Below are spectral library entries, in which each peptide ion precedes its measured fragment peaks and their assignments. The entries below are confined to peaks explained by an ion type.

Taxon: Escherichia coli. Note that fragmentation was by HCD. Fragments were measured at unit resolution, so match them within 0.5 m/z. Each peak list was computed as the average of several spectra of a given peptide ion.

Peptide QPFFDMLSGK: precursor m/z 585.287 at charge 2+
  120.18; 35 Imm-F
  129.08; 12 y1-18
  147.10; 6 y1
  204.15; 13 y2
  209.08; 12 b2-17
  268.17; 8 y5^2+
  291.25; 13 y3
  404.19; 8 y4
  535.41; 12 y5
  576.45; 100 precursor-18^2+
  618.25; 9 b5-17
  650.37; 19 y6
  651.35; 6 y6 M+1
  797.51; 20 y7
  861.56; 6 b7-18
  944.55; 38 y8
Reliability: 99%